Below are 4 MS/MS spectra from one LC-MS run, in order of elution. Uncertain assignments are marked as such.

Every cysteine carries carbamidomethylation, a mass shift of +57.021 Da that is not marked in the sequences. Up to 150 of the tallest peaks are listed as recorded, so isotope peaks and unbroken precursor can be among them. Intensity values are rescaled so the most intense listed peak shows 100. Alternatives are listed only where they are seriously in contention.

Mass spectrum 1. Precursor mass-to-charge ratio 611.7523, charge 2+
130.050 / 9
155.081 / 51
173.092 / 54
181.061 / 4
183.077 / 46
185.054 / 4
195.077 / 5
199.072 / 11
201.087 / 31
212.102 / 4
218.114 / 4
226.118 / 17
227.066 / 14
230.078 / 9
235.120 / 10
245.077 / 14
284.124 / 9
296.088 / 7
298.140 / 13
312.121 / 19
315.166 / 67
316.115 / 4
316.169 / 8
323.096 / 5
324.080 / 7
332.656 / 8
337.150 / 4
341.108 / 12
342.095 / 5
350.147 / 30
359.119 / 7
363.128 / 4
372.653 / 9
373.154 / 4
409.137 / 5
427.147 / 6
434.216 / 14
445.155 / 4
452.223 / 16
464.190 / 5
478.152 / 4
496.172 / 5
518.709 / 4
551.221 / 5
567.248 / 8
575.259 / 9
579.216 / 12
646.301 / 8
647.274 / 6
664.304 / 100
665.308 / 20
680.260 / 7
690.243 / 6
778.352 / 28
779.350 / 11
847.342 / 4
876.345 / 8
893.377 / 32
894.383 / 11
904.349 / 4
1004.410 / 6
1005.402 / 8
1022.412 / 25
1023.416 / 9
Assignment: EAEDNPDHPQA
Confidence: 0.99
Could also be: -
Calculated mass: 1221.4898 Da
Explained intensity: 79%
Cleavages seen: 8 of 10
Ions assigned: y2 at 218.114, y3 at 315.166, y4 at 452.223, y5 at 567.248, y5^2 at 284.124, y6 at 664.304, y6^2 at 332.656, y7 at 778.352, y8 at 893.377, y9 at 1022.412, b2 at 201.087, b4 at 445.155, b9 at 1005.402, y3-NH3 at 298.140, y4-H2O at 434.216, y6-H2O at 646.301, y6-NH3 at 647.274, y8-NH3 at 876.345, y9-H2O at 1004.410, b2-H2O at 183.077, b3-H2O at 312.121, b4-H2O at 427.147, a2 at 173.092, NP internal at 212.102, PQ internal at 226.118, ED-H2O internal at 227.066, DN internal at 230.078, HP internal at 235.120, ED internal at 245.077, AED internal at 316.115, EDN-H2O internal at 341.108, PDH internal at 350.147, EDN internal at 359.119, NPDH internal at 464.190, PDHPQ internal at 575.259, y3 M+1 at 316.169, y6 M+1 at 665.308, y7 M+1 at 779.350, y8 M+1 at 894.383, y9 M+1 at 1023.416

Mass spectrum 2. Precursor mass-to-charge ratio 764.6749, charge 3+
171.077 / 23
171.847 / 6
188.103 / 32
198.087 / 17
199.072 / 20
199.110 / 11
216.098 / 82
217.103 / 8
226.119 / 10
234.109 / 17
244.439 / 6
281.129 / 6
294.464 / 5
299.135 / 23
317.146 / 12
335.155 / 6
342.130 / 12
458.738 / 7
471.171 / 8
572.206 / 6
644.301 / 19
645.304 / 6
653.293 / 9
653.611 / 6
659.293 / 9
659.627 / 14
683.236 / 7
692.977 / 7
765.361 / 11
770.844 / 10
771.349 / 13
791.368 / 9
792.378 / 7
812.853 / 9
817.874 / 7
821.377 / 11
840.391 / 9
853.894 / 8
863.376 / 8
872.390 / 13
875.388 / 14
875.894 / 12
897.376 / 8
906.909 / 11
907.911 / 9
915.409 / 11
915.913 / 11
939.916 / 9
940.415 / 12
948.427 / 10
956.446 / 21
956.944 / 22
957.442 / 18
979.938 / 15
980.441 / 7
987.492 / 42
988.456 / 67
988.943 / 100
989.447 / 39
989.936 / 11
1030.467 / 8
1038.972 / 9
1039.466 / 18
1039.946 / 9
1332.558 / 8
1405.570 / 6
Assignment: NTTPEDEEM[Oxidation]NKPVFHATTSQ
Confidence: 0.99
Could also be: -
Calculated mass: 2291.0012 Da
Explained intensity: 47%
Cleavages seen: 10 of 19
Ions assigned: y2 at 234.109, y3 at 335.155, y6 at 644.301, y7 at 791.368, y9 at 987.492, y14^2 at 817.874, y15^2 at 875.388, y16^2 at 939.916, y17^3 at 659.293, y18^2 at 1038.972, y18^3 at 692.977, b2 at 216.098, b3 at 317.146, y16-CH4SO^2 at 907.911, y17-NH3^2 at 979.938, b2-H2O at 198.087, b2-NH3 at 199.072, b3-H2O at 299.135, a2 at 188.103, TP internal at 199.110, PED internal at 342.130, PEDE internal at 471.171, b2 M+1 at 217.103, y6 M+1 at 645.304, y17^3 M+1 at 659.627, y7 M+1 at 792.378, y15^2 M+1 at 875.894, y16^2 M+1 at 940.415, y17-NH3^2 M+1 at 980.441, y18^2 M+1 at 1039.466

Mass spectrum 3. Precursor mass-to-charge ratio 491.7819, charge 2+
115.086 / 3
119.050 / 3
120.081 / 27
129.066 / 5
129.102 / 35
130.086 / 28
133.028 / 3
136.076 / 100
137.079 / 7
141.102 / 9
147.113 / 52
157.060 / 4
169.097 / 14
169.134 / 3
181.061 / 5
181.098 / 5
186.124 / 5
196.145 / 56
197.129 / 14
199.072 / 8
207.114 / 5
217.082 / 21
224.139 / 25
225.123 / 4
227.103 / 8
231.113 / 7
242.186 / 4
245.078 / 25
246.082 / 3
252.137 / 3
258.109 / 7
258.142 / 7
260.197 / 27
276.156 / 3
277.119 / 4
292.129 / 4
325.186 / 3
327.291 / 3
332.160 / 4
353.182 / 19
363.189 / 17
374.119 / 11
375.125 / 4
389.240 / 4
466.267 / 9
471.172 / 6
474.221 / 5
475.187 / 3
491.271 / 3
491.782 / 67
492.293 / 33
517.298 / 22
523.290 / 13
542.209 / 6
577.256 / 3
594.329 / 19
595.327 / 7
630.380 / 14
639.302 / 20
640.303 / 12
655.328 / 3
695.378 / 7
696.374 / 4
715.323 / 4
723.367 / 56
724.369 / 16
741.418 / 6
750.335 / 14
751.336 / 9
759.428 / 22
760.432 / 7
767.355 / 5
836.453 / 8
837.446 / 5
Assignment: QIE[Dehydrated]LGAELK
Confidence: 0.25
Could also be: -
Ions assigned: y1 at 147.113, y2 at 260.197, y3 at 389.240, y5 at 517.298, y6 at 630.380, y7 at 741.418, b3 at 353.182, b4 at 466.267, b5 at 523.290, b6 at 594.329, b7 at 723.367, b8 at 836.453, y1-H2O at 129.102, y1-NH3 at 130.086, y2-H2O at 242.186, b2-H2O at 224.139, b2-NH3 at 225.123, a3 at 325.186, a7 at 695.378, prec^2 at 491.782, GAE internal at 258.109, b6 M+1 at 595.327, b7 M+1 at 724.369

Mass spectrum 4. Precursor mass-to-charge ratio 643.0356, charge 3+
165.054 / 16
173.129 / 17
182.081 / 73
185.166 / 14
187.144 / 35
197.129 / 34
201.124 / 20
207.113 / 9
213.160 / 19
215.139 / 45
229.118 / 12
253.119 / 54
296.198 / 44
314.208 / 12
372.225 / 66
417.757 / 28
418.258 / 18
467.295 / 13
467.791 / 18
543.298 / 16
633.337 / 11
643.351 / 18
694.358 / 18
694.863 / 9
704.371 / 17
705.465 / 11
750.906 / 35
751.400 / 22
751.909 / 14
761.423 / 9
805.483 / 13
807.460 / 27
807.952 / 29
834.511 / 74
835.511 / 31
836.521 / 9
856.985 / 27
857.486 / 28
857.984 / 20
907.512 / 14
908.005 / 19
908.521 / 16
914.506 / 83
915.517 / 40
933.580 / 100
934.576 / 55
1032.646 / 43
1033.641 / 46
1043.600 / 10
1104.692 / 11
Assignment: ITVLLDTEKPLAAW[Trp->Kynurenin]PGAK
Confidence: 0.90
Could also be: -
Calculated mass: 1926.0826 Da
Explained intensity: 44%
Cleavages seen: 9 of 17
Ions assigned: y4 at 372.225, y6 at 633.337, y7 at 704.371, y9 at 914.506, y13^2 at 694.358, y14^2 at 750.906, y16^2 at 856.985, y17^2 at 907.512, b2 at 215.139, b3 at 314.208, y2-NH3 at 201.124, b2-H2O at 197.129, b3-H2O at 296.198, a2 at 187.144, VL-CO internal at 185.166, VL internal at 213.160, LD internal at 229.118, y13^2 M+1 at 694.863, y16^2 M+1 at 857.486, y16^2 M+2 at 857.984, y17^2 M+1 at 908.005, y9 M+1 at 915.517

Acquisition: Organisms in this study: Ramazzottius varieornatus and Hypsibius exemplaris. Protease: trypsin. The measurements used Orbitrap Exploris 480 as the mass spectrometer and HCD for fragmentation.